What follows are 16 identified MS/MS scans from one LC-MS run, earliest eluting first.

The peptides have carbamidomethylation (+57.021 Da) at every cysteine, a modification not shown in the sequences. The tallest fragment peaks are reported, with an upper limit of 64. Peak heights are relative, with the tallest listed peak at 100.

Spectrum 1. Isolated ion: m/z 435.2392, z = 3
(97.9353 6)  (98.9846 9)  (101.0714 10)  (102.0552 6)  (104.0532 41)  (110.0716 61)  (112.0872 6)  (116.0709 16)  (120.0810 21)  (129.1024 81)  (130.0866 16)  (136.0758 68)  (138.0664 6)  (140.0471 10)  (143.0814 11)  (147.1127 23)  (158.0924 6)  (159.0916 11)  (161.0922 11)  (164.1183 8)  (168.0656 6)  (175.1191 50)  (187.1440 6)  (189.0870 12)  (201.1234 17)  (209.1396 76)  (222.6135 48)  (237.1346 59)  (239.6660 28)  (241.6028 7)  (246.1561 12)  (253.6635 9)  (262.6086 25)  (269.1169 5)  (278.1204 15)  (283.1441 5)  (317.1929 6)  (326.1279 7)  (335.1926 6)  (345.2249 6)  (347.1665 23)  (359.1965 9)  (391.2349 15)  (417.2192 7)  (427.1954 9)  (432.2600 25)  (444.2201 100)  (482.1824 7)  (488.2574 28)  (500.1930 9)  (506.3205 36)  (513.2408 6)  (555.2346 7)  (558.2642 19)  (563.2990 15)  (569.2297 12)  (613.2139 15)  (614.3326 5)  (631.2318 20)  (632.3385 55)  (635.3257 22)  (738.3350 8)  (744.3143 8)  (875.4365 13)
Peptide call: VRLHYFANQR (prob. 99%)
PTMs: none; Explained intensity: 25%; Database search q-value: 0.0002
Ions assigned:
136.0758  imm Y
110.0716  imm H
175.1191  y_1
506.3205  b_4
488.2574  y_4
635.3257  y_5
120.0810  b_2-NH3 2+
101.0714  imm Q
253.6635  b_4 2+
417.2192  y_3
112.0872  imm R-NH3
335.1926  b_5 2+
158.0924  y_1-NH3

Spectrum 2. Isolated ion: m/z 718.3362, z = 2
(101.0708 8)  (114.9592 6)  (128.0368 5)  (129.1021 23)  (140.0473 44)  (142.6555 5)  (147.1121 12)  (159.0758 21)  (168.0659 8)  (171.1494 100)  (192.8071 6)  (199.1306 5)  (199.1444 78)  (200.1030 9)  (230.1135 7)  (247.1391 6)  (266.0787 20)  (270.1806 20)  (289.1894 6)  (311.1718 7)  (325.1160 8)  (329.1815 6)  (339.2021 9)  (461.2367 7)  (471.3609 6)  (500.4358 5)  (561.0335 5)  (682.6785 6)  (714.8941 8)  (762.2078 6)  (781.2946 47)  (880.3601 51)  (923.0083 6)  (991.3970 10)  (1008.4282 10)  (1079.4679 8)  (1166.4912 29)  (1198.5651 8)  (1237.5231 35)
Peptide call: VVASAQVCCGDAAK (prob. 99%)
PTMs: only the fixed ones; Explained intensity: 74%; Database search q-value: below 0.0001
Ions assigned:
171.1494  a_2
199.1444  b_2
880.3601  y_8
781.2946  y_7
1237.5231  y_12
1166.4912  y_11
129.1021  y_1-H2O
159.0758  int(AS)
270.1806  b_3
147.1121  y_1
991.3970  y_9-NH3
1008.4282  y_9
339.2021  b_4-H2O
200.1030  int(AQ)
101.0708  imm Q
1079.4679  y_10
461.2367  y_5
230.1135  int(ASA)
289.1894  y_3
329.1815  int(VASA)

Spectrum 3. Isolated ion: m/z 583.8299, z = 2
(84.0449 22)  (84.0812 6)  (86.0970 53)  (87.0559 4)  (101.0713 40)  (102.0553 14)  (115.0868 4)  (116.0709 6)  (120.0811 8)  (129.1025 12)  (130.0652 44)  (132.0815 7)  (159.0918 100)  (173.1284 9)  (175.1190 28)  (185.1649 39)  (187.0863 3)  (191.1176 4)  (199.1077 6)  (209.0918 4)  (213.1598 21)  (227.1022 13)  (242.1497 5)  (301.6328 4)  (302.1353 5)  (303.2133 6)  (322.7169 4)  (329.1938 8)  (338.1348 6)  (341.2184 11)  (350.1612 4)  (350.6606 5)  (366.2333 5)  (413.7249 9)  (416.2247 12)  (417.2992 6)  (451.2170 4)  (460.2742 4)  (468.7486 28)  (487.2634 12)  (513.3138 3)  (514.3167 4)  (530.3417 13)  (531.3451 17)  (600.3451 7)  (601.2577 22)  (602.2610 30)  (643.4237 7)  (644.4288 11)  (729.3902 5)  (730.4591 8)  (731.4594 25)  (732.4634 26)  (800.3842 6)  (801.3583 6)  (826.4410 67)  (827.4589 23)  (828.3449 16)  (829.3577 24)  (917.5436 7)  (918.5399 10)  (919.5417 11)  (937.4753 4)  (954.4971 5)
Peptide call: VIQPELASPGR (prob. 99%)
PTMs: none; Explained intensity: 41%; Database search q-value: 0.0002
Ions assigned:
826.4410  y_8
86.0970  imm L/I
101.0713  imm Q
185.1649  a_2
175.1190  y_1
468.7486  y_9-H2O 2+
84.0449  imm E-H2O
213.1598  b_2
102.0553  imm E
487.2634  y_5
416.2247  y_4
341.2184  b_3
413.7249  y_8 2+
329.1938  y_3
600.3451  y_6
729.3902  y_7
954.4971  y_9
937.4753  y_9-NH3

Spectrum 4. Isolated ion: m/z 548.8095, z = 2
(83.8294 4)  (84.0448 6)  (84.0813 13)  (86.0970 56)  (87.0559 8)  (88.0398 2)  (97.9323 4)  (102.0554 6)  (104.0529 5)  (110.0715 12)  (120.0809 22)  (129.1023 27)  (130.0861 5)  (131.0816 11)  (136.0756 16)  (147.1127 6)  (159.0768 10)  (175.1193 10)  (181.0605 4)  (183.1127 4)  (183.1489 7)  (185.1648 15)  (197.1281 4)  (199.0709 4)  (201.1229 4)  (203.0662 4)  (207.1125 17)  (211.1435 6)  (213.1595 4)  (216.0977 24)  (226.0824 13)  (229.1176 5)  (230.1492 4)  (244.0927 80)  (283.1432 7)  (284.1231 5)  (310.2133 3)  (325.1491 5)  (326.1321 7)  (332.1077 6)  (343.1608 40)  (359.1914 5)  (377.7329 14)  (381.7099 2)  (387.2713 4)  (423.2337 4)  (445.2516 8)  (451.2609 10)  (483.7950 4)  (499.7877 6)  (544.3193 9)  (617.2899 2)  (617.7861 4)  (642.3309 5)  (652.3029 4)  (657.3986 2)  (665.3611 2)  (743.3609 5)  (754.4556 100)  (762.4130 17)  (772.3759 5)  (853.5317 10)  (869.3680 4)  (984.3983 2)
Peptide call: NEVPLVGVNR (prob. 99%)
PTMs: none; Explained intensity: 62%; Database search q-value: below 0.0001
Ions assigned:
754.4556  y_7
244.0927  b_2
86.0970  imm L/I
343.1608  b_3
216.0977  a_2
185.1648  int(LV-CO)
377.7329  y_7 2+
226.0824  b_2-H2O
175.1193  y_1
853.5317  y_8
544.3193  y_5
445.2516  y_4
87.0559  a_1
183.1489  int(PL-CO)
326.1321  b_3-NH3
102.0554  imm E
211.1435  int(PL)
84.0448  imm E-H2O
229.1176  int(EV)
325.1491  b_3-H2O
201.1229  int(EV-CO)
213.1595  int(LV)
197.1281  int(VP)
310.2133  int(VPL)
657.3986  y_6

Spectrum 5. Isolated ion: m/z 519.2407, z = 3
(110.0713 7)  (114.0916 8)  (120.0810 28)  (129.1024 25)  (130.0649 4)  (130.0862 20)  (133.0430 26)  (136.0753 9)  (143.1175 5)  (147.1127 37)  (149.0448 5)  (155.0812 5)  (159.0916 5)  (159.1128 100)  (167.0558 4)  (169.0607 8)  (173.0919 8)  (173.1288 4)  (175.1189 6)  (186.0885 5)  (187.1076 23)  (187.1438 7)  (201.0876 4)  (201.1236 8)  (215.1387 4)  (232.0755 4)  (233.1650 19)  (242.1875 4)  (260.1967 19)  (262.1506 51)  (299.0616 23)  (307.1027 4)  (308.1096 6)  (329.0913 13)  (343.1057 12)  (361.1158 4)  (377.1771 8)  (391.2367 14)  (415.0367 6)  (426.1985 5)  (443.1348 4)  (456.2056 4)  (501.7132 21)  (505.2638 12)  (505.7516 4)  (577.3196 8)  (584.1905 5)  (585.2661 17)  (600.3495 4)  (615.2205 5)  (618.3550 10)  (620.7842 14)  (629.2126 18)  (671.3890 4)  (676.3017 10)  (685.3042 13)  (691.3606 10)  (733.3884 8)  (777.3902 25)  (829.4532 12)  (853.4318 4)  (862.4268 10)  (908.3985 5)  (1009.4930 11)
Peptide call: SVEACFEDLKDSR (prob. 99%)
PTMs: only the fixed ones; Explained intensity: 47%; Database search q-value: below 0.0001
Ions assigned:
159.1128  a_2
262.1506  y_2
120.0810  imm F
133.0430  imm C(cam)
187.1076  b_2
585.2661  y_9 2+
620.7842  y_10 2+
685.3042  y_11 2+
343.1057  int(EAC-H2O)
1009.4930  y_8
862.4268  y_7
618.3550  y_5
676.3017  y_11-H2O 2+
733.3884  y_6
173.0919  int(EA-CO)
377.1771  y_3
175.1189  y_1
600.3495  y_5-H2O
361.1158  int(EAC)
232.0755  int(AC)
201.0876  int(EA)
242.1875  int(LK)

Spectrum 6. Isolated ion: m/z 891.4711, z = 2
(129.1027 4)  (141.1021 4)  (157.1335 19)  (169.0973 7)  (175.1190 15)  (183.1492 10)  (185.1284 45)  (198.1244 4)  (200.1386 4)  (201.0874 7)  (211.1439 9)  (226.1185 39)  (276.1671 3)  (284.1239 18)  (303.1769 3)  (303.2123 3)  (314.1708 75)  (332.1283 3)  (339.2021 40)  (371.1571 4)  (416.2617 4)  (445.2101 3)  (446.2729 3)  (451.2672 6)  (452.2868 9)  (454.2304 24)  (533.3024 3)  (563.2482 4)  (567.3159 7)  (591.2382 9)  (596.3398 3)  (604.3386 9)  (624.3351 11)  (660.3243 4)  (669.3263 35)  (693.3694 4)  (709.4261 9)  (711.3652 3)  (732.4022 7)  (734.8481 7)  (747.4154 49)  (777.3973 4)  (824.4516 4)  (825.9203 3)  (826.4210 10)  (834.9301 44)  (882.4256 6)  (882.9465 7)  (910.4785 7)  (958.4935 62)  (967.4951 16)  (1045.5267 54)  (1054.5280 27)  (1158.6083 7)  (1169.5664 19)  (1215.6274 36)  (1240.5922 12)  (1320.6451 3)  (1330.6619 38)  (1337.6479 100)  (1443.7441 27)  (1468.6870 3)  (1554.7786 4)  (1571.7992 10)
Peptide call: IPQIDGLSPEQASGITR (prob. 99%)
PTMs: none; Explained intensity: 48%; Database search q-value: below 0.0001
Ions assigned:
958.4935  y_9
1045.5267  y_10
834.9301  y_16 2+
339.2021  b_3
226.1185  int(PQ)
1330.6619  y_13
1215.6274  y_12
1443.7441  y_14
454.2304  int(PQID)
175.1190  y_1
624.3351  b_6
1571.7992  y_15
183.1492  a_2
826.4210  y_16-NH3 2+
452.2868  b_4
604.3386  y_6
211.1439  b_2
1158.6083  y_11
732.4022  y_7
567.3159  b_5
777.3973  y_15-H2O 2+
1554.7786  y_15-NH3
198.1244  int(PQ-CO)
824.4516  b_8
276.1671  y_2
533.3024  y_5
825.9203  y_16-H2O 2+
596.3398  a_6
446.2729  y_4
Looks chimeric with: LAEMPADSGYPAYLGAR (2+, m/z 891.42): b_2 185.1284, y_3 303.1769, b_3 314.1708, y_4 416.2617, b_4 445.2101, y_7 747.4154, y_8 910.4785, y_9 967.4951, y_10 1054.5280, y_12 1240.5922, y_13 1337.6479, y_14 1468.6870

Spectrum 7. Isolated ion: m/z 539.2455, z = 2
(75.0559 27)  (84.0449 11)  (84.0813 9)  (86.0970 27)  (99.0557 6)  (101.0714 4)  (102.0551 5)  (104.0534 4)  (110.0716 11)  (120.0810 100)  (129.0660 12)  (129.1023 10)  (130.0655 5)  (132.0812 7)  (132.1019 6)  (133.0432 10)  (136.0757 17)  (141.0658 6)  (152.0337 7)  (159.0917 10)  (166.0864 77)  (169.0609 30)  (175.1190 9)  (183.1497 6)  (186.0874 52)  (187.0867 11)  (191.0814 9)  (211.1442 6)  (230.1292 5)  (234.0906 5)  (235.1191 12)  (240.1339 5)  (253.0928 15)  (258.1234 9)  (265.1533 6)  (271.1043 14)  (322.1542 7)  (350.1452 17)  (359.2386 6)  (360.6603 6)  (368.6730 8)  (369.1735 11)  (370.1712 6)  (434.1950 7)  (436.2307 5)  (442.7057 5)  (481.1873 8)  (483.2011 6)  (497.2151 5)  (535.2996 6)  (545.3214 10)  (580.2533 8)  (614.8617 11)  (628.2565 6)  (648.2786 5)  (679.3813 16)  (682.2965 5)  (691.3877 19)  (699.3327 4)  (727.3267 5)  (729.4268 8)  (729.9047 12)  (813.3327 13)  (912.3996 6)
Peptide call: GQFPHDMVF (prob. 99%)
PTMs: none; Explained intensity: 47%; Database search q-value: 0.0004
Ions assigned:
120.0810  imm F
166.0864  y_1
186.0874  b_2
169.0609  b_2-NH3
350.1452  int(PHD)
813.3327  b_7
84.0449  imm Q-NH3
110.0716  imm H
481.1873  int(PHDM)
580.2533  int(PHDMV)
912.3996  b_8
483.2011  int(HDMV)
265.1533  y_2
727.3267  y_6-H2O
497.2151  int(FPHD)
648.2786  y_5
682.2965  b_6
101.0714  imm Q
104.0534  imm M

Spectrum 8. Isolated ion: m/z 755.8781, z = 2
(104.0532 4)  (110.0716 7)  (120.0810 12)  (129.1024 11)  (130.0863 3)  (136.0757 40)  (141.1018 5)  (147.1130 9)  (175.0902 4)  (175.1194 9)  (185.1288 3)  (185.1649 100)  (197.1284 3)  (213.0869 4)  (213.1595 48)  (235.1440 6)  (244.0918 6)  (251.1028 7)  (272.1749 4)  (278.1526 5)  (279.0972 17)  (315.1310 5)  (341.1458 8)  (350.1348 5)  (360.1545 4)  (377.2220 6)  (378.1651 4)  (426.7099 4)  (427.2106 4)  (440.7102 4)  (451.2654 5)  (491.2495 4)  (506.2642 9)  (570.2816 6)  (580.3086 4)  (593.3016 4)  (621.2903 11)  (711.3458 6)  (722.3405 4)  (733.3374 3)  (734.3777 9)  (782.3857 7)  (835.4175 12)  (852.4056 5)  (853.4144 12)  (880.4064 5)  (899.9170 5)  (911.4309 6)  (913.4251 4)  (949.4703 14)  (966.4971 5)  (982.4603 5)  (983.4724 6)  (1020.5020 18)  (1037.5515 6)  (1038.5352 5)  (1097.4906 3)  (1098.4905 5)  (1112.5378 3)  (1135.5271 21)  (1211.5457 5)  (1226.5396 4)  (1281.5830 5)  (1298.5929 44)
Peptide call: IVYDANTIDEVMK (prob. 99%)
PTMs: none; Explained intensity: 65%; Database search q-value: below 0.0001
Ions assigned:
185.1649  a_2
213.1595  b_2
1298.5929  y_11
136.0757  imm Y
1135.5271  y_10
1020.5020  y_9
279.0972  int(YD)
949.4703  y_8
835.4175  y_7
621.2903  y_5
129.1024  y_1-H2O
734.3777  y_6
147.1130  y_1
506.2642  y_4
251.1028  int(YD-CO)
377.2220  y_3
278.1526  y_2
350.1348  int(YDA)
104.0532  imm M
378.1651  int(VYD)
491.2495  b_4
130.0863  y_1-NH3
Looks chimeric with: FREHYFPQDPDFITDEM(ox)KDAPSYR (4+, m/z 755.85): y_1 175.1194, b_4 570.2816, y_5 593.3016, b_5 733.3374, b_6 880.4064

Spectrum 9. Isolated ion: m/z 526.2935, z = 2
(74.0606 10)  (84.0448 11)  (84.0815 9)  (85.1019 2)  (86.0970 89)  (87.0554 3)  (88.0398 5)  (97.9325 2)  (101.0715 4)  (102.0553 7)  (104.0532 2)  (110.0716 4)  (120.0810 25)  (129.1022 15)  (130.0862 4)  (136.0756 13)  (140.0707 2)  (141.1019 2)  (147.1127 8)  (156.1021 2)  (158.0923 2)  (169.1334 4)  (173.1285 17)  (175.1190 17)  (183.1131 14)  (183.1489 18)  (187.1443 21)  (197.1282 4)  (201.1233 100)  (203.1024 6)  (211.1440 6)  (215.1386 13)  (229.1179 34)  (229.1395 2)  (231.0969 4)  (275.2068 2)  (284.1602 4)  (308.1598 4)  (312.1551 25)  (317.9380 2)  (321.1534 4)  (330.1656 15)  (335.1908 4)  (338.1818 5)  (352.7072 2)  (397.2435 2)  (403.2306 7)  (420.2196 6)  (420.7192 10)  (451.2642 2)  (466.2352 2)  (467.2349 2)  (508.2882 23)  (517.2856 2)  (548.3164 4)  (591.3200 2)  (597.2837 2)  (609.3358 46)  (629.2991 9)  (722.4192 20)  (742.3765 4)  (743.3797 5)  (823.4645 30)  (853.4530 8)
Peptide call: DLTLTGLYR (prob. 99%)
PTMs: none; Explained intensity: 67%; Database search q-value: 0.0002
Ions assigned:
201.1233  a_2
86.0970  imm L/I
609.3358  y_5
229.1179  b_2
823.4645  y_7
312.1551  b_3-H2O
508.2882  y_4
187.1443  int(LT-CO)
722.4192  y_6
175.1190  y_1
330.1656  b_3
215.1386  int(LT)
136.0756  imm Y
74.0606  imm T
403.2306  y_7-H2O 2+
338.1818  y_2
88.0398  a_1
197.1282  int(LT-H2O)
321.1534  y_2-NH3
517.2856  prec-H2O 2+
451.2642  y_3
591.3200  y_5-H2O
352.7072  y_6-H2O 2+
158.0923  y_1-NH3

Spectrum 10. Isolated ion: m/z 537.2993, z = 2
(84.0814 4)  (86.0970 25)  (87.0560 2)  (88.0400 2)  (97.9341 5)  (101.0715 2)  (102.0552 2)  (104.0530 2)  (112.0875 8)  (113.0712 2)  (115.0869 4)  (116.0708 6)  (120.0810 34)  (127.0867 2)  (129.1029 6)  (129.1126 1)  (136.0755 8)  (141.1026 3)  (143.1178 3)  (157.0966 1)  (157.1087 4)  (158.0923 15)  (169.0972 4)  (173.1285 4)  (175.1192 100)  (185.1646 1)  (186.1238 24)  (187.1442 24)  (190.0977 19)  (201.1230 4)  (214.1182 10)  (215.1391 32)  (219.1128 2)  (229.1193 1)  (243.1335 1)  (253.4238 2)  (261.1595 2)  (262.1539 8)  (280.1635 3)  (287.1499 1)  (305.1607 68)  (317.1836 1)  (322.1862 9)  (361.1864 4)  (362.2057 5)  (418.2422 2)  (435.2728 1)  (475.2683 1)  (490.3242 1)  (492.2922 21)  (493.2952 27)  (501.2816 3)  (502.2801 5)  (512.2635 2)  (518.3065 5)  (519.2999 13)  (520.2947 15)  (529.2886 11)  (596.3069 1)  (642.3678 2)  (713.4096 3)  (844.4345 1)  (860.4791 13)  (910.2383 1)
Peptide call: NVFAIPAWR (prob. 99%)
PTMs: none; Explained intensity: 45%; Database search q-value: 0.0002
Ions assigned:
175.1192  y_1
120.0810  imm F
86.0970  imm L/I
186.1238  a_2
158.0923  y_1-NH3
860.4791  y_7
529.2886  y_4
214.1182  b_2
112.0875  imm R-NH3
157.1087  y_1-H2O
169.0972  int(PA)
361.1864  b_3
713.4096  b_7
141.1026  int(PA-CO)
642.3678  b_6
219.1128  int(FA)
512.2635  y_4-NH3
87.0560  a_1
129.1126  imm R

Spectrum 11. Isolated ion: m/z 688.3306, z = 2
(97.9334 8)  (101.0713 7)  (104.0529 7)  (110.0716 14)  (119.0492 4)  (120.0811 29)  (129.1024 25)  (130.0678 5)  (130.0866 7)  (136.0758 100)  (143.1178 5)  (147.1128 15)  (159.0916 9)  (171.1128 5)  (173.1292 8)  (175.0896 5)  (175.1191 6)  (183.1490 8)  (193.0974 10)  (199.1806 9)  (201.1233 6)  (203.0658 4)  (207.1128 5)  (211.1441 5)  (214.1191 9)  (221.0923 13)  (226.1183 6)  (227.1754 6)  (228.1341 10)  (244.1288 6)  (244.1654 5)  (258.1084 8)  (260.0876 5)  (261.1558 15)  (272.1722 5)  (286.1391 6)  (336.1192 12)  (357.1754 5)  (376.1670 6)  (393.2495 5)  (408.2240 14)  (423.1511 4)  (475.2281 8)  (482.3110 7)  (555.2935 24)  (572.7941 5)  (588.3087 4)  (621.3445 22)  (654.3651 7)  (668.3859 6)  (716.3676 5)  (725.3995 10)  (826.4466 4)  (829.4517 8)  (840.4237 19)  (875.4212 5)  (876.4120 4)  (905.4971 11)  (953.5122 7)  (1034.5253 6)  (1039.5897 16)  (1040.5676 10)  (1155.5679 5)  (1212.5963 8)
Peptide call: YGDSLDAVFFNK (prob. 99%)
PTMs: none; Explained intensity: 57%; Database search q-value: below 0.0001
Ions assigned:
136.0758  imm Y
120.0811  imm F
129.1024  y_1-H2O
555.2935  y_4
840.4237  y_7
261.1558  y_2
147.1128  y_1
408.2240  y_3
221.0923  b_2
336.1192  b_3
193.0974  a_2
725.3995  y_6
173.1292  int(SL-CO)
1212.5963  y_11
130.0866  y_1-NH3
953.5122  y_8
654.3651  y_5
286.1391  int(DAV)
201.1233  int(SL)
244.1288  y_2-NH3
171.1128  int(AV)
143.1178  int(AV-CO)
260.0876  int(GDS)
1155.5679  y_10
423.1511  b_4
203.0658  int(DS)

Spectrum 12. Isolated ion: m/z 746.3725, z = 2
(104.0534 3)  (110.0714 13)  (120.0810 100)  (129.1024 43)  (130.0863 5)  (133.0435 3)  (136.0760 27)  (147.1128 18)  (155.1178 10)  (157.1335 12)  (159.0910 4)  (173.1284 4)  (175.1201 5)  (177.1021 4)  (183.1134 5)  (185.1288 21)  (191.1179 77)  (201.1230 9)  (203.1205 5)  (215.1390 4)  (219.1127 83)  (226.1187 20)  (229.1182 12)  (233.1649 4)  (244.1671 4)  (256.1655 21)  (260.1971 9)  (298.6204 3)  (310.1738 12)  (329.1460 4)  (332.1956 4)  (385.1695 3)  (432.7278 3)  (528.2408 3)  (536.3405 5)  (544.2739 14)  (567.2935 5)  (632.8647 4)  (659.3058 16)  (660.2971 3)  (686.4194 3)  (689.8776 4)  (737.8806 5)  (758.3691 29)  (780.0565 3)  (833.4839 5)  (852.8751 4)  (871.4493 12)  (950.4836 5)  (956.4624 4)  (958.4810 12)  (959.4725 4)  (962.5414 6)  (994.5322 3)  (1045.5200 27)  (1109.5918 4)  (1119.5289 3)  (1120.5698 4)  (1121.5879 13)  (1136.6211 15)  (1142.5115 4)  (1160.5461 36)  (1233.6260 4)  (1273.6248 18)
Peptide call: AFLDSSIVDSFYK (prob. 99%)
PTMs: none; Explained intensity: 68%; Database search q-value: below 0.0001
Ions assigned:
120.0810  imm F
219.1127  b_2
191.1179  a_2
129.1024  y_1-H2O
1160.5461  y_10
758.3691  y_6
1045.5200  y_9
136.0760  imm Y
1273.6248  y_11
147.1128  y_1
659.3058  y_5
544.2739  y_4
958.4810  y_8
871.4493  y_7
229.1182  int(LD)
310.1738  y_2
201.1230  int(SI)
183.1134  int(SI-H2O)
130.0863  y_1-NH3
332.1956  b_3
173.1284  int(SI-CO)

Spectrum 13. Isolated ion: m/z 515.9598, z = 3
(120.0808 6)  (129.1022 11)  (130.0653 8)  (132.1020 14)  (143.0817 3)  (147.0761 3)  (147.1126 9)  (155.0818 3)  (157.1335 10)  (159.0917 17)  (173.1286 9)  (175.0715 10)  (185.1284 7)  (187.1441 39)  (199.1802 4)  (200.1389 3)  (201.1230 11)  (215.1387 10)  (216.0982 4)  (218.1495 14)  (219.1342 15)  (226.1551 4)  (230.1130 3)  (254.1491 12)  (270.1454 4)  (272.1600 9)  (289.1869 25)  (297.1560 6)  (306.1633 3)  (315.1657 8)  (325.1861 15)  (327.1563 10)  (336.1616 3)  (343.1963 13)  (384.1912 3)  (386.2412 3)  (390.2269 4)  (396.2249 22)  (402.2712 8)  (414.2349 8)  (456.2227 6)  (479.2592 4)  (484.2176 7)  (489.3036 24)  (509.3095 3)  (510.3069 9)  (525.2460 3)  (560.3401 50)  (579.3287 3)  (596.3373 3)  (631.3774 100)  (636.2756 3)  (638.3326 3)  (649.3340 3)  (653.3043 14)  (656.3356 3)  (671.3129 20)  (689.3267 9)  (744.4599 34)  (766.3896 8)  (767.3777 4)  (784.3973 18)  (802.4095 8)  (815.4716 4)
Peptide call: QSVWTSLIAASIAAK (prob. 99%)
PTMs: none; Explained intensity: 60%; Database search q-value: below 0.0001
Ions assigned:
631.3774  y_7
560.3401  y_6
744.4599  y_8
289.1869  y_3
489.3036  y_5
671.3129  b_6-H2O
784.3973  b_7-H2O
159.0917  imm W
218.1495  y_2
343.1963  int(IAAS)
201.1230  y_2-NH3
129.1022  y_1-H2O
157.1335  int(IA-CO)
147.1126  y_1
689.3267  b_6
272.1600  y_3-NH3
802.4095  b_7
315.1657  b_3
402.2712  y_4
185.1284  int(IA)
484.2176  b_4-NH3
297.1560  b_3-H2O
216.0982  b_2
230.1130  int(AAS)
143.0817  int(AA)
200.1389  y_2-H2O

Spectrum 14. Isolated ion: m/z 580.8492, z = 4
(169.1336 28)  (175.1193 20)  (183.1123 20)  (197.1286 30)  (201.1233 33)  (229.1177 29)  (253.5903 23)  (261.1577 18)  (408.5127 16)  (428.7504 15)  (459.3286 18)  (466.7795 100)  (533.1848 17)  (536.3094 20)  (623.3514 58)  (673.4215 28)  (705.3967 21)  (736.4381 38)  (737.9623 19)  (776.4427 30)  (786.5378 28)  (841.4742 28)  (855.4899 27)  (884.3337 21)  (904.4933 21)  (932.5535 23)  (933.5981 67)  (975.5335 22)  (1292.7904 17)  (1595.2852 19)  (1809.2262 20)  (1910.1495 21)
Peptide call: GAVGHLLGAAGAVEAIFTILALKK (prob. 90%)
PTMs: none; Explained intensity: 26%; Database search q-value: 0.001
Ions assigned:
933.5981  y_8
776.4427  b_9
786.5378  y_7
673.4215  y_12 2+
975.5335  b_12
904.4933  b_11
705.3967  b_8
459.3286  y_4

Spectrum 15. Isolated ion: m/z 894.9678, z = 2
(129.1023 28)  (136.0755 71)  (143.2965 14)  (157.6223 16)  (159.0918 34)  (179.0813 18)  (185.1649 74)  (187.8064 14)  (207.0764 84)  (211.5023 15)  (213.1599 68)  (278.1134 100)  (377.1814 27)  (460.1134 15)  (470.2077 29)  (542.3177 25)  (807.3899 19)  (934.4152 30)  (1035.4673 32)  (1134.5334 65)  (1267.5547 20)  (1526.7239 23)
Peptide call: IVLDTLVTMFSVYCK (prob. 90%)
PTMs: only the fixed ones; Explained intensity: 51%; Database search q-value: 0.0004
Ions assigned:
185.1649  a_2
136.0755  imm Y
213.1599  b_2
1134.5334  y_9
1035.4673  y_8
934.4152  y_7
470.2077  y_3
129.1023  y_1-H2O
542.3177  b_5

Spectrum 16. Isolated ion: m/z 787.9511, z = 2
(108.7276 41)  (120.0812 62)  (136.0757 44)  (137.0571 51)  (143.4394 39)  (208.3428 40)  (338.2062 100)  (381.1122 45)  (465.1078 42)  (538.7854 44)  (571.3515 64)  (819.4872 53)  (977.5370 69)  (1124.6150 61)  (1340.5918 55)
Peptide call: (pyro)-QILLFSATFPISVR (prob. 90%)
PTMs: cyclisation to pyroglutamate on the N-terminus; Explained intensity: 50%; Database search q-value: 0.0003
Ions assigned:
338.2062  b_3
977.5370  y_9
571.3515  y_5
120.0812  imm F
1124.6150  y_10
819.4872  y_7

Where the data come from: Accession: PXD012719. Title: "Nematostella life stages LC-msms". The sample originates from Nematostella vectensis. The protein sample was treated with trypsin for digestion. The mass spectrometer used was Q Exactive, with HCD as the fragmentation method.